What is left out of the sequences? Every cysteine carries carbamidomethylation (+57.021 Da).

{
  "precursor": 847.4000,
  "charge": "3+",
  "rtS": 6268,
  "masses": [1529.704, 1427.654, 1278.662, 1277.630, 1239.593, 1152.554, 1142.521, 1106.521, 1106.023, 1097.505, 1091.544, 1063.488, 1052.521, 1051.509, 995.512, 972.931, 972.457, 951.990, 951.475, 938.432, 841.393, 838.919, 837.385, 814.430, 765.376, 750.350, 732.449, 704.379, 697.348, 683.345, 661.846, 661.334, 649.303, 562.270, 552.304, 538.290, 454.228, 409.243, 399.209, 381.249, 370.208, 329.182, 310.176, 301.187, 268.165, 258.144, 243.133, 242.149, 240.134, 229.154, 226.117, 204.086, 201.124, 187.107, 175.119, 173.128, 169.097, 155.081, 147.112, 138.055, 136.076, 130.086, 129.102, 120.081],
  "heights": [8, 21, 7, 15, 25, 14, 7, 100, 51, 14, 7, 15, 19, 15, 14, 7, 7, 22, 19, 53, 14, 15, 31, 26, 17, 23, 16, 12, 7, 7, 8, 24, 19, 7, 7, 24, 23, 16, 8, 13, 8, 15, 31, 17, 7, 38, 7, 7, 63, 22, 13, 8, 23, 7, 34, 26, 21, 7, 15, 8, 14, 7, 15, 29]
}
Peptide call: VSAAPGLADQ(deam)TTGMSTLTSTSYSHR (0.98)
PTMs: deamidation on Q10 | Chemical formula: C105H170N30O41S | Calculated mass: 2539.1860 Da | Intensity explained: 53% | Protein's organism: Homo sapiens | Stretches of unproven order: V1-S2, P5-L7, A8-T12, G13-M14, S23-H24
Explained peaks: 1106.52 = y21++, 240.13 = b3-H2O, 938.43 = y8, 258.14 = b3, 175.12 = y1, 837.39 = y7, 1239.59 = y11, 454.23 = int(PGLAD), 750.35 = y6, 1427.65 = y13, 169.10 = b2-H2O, 649.30 = y5, 1052.52 = y9 M+1, 301.19 = a4, 329.18 = b4, 1051.51 = y9, 841.39 = parent-H2O+++, 1152.55 = y10, 1097.51 = y21-H2O++, 136.08 = immonium Y, 226.12 = int(APG), 399.21 = y3, 155.08 = int(PG), 268.17 = int(PGL), 187.11 = b2, 562.27 = y4, 242.15 = int(GLA), 972.93 = y18++

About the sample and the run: Species: Homo sapiens. Experimental condition: run type: fraction series; strain: HEK293; material: cells; dose: 250 µg peptide; fraction: 06. For digestion, trypsin was used. Fragmented using HCD.